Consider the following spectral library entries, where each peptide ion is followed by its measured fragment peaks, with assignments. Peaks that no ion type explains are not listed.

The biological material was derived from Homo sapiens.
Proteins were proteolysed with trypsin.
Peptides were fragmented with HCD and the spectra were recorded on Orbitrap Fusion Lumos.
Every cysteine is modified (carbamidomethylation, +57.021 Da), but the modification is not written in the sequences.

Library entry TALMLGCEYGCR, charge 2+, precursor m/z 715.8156
133.043 2 imm(C(cam))
136.076 3 imm(Y)
145.097 10 a2
173.092 27 b2
175.119 6 y1
217.137 8 int. LM-CO
245.132 9 int. LM
268.166 4 b3-H2O
286.176 43 b3
316.168 2 int. ALM
389.221 4 a4
392.170 6 y3
399.205 5 b4-H2O
417.216 12 b4
422.657 2 y6++
502.305 2 a5
507.710 3 y8++
512.289 2 b5-H2O
530.300 2 b5
555.234 11 y4
573.230 2 y9++
629.770 2 y10++
684.277 6 y5
844.306 13 y6
901.328 100 y7
1014.412 70 y8
1145.451 41 y9
1258.535 11 y10
Est. probability: 0.99

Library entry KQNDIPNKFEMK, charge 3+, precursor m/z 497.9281
120.080 8 b2-H2O++
129.102 63 y1-H2O
130.086 19 y1-NH3
147.112 26 y1
212.102 12 int. PN
230.077 9 int. ND
239.150 5 b2-H2O
240.133 10 b2-NH3
260.143 5 y2-H2O
277.118 6 int. FE
278.153 53 y2
340.197 14 int. PNK
341.683 6 y5++
343.160 10 int. NDI
354.176 4 b3-NH3
358.135 15 int. QND
371.203 5 b3
389.186 9 y3-H2O
407.196 7 y3
438.226 6 y7-H2O++
438.717 15 y7-NH3++
447.231 69 y7++
468.219 7 b4-H2O
469.203 32 b4-NH3
471.220 6 int. QNDI
486.230 88 b4
487.267 5 int. PNKF
492.249 38 parent-NH3+++
503.772 27 y8++
554.264 36 y4
571.319 10 a5
582.287 22 b5-NH3
599.314 48 b5
607.811 12 b10++
616.308 22 int. PNKFE
618.306 14 y10++
673.332 12 b11++
673.827 16 y11-NH3++
747.348 19 int. PNKFEM
779.377 6 y6-NH3
793.382 5 b7-NH3
796.401 29 y6
810.410 7 b7
875.446 5 y7-H2O
876.430 12 y7-NH3
893.454 100 y7
Est. probability: 0.99

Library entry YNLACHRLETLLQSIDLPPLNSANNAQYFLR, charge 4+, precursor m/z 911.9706
173.128 13 int. SI-CO
175.118 8 y1
201.122 8 int. SI
228.133 12 int. NL
308.197 6 int. LPP
422.239 11 int. PPLN
435.269 7 y3
598.335 12 y4
643.324 6 b16+++
677.339 6 b11-H2O++
686.341 7 b11++
726.393 12 y5
742.887 16 b12++
794.400 13 y14-NH3++
797.430 14 y6
802.912 56 y14++
806.916 21 b13++
841.426 11 b14-H2O++
841.929 12 b14-H2O++ isotope
850.434 15 b14++
897.971 8 b15-H2O++
964.487 100 b16++
1021.029 52 b17++
1025.515 27 y8
1069.553 7 b18++
1096.555 12 y9
1183.586 14 y10
1280.606 6 y11-NH3
1297.630 17 y11
1371.686 7 b11
1484.766 7 b12
1490.735 8 y13-NH3
1507.761 18 y13
1604.810 6 y14
Est. probability: 0.99

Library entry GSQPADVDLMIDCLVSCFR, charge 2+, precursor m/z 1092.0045
169.096 14 int. PA
175.119 10 y1
255.109 12 b3-H2O
284.123 61 int. PAD
383.192 12 int. PADV
482.216 11 y3
498.219 38 int. PADVD
552.222 10 y4-NH3
569.249 74 y4
611.304 14 int. PADVDL
655.300 12 b7
668.316 17 y5
941.432 56 y7
955.940 17 y16++
956.445 39 y16++ isotope
1056.459 71 y8
1169.541 67 y9
1300.580 74 y10
1301.586 78 y10 isotope
1413.666 50 y11
1528.693 96 y12
1529.697 100 y12 isotope
1627.762 23 y13
1628.762 40 y13 isotope
1742.787 25 y14
1910.878 24 y16
Est. probability: 0.99

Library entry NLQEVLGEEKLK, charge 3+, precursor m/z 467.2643
129.102 52 y1-H2O
130.086 21 y1-NH3
147.113 55 y1
200.139 100 a2
228.134 19 b2
260.196 18 y2
352.200 20 y6++
408.745 26 y7++
513.794 19 y9-H2O++
517.334 17 y4
577.823 53 y10-H2O++
578.318 56 y10-NH3++
703.397 85 y6
816.480 54 y7
915.548 22 y8
Est. probability: 0.99